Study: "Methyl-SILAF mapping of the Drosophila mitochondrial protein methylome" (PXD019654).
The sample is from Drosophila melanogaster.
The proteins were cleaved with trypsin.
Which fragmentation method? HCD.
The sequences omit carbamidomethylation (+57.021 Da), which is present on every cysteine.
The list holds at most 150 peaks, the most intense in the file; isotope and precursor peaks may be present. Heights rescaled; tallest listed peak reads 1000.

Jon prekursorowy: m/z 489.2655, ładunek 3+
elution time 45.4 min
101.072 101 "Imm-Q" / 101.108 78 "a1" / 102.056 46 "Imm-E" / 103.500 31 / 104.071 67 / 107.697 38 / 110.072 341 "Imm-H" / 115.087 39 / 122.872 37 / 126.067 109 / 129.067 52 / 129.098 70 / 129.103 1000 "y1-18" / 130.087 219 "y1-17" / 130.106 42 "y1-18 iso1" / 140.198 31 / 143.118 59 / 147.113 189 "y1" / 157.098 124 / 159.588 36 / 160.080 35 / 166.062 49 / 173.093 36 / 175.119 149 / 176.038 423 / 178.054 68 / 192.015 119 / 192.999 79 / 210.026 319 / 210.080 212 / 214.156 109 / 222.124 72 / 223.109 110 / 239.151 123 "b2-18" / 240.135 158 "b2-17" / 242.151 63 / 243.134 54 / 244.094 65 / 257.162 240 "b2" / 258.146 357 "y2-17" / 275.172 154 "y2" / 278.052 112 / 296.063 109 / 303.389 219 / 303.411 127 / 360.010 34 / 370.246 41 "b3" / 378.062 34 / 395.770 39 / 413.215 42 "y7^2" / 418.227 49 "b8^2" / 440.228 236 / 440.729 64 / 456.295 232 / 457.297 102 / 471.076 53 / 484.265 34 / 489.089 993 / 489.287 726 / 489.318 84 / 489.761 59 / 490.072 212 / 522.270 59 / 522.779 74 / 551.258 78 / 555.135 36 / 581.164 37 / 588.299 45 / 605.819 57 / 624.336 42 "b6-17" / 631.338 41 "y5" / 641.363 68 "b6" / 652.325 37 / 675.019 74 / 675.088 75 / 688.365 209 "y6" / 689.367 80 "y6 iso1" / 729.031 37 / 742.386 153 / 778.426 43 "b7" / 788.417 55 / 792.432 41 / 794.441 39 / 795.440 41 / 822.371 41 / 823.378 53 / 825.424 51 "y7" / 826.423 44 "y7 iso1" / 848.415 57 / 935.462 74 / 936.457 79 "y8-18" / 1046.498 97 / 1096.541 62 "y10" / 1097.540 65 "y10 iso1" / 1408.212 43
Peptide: KQLAAEHGLQDQK
ID confidence: firm, 99%
Other possibilities: none
PTMs: none
Formula: C62H104N20O21
Mass error: +4.2 ppm
Share of listed intensity explained: 35%
Bonds covered: 7 of 12
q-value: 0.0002
Protein match: LD37516p (Dmel\CG11771, Q9VC06)
Organism: Drosophila melanogaster
Measured neutral mass: 1464.775 Da
Stretches of unproven order: K1-Q2, A4-E6, L9-D11